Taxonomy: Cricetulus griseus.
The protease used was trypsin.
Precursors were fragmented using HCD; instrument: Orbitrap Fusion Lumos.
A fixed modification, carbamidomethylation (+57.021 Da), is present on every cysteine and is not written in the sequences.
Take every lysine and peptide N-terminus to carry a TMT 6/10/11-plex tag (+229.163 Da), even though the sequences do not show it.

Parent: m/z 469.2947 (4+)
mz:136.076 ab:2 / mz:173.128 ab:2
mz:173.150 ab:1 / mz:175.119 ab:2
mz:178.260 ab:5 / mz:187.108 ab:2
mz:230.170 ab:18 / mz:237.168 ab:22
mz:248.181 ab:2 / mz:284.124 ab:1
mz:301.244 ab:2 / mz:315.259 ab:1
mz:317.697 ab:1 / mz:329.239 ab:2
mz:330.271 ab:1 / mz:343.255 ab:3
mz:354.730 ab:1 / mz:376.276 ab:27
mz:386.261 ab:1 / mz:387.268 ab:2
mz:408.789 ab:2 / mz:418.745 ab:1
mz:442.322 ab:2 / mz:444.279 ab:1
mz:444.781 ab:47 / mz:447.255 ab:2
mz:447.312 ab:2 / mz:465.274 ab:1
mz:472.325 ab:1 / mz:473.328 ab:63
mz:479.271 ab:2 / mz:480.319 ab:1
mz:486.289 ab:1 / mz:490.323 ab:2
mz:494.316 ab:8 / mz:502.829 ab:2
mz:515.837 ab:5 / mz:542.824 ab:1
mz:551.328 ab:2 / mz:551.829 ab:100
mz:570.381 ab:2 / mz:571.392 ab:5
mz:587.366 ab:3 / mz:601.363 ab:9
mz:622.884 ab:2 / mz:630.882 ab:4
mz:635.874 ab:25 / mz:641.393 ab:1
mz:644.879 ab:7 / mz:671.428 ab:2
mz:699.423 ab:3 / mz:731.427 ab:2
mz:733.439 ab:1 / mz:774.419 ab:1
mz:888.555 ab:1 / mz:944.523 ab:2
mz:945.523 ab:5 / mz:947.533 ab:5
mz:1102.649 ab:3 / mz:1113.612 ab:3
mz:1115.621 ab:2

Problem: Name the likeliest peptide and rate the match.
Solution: VKSDVDVSLPK
Probability: 0.99

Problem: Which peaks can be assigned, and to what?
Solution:
ion	m/z
y(1)	376.276
y(2)	473.328
y(2)^2	237.168
b(1)	329.239
b(3)^2	387.268
b(4)	888.555
b(4)^2	444.781
b(5)^2	494.316
b(6)	1102.649
b(6)^2	551.829
b(7)^2	601.363
b(8)^2	644.879
b(6)-18^2	542.824
b(8)-18^2	635.874
a(1)	301.244
int(VS)	187.108
intact tag	230.170

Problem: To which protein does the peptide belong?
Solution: Neuroblast differentiation-associated protein AHNAK isoform X20 (Ahnak, A0A9J7GVT0), residues 1717 to 1727; number of other genes with the same peptide: 1.

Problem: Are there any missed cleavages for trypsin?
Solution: Number missed: 1, directly after K2.

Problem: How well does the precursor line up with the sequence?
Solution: Theory gives m/z 469.2946; the error is then +0.2 ppm.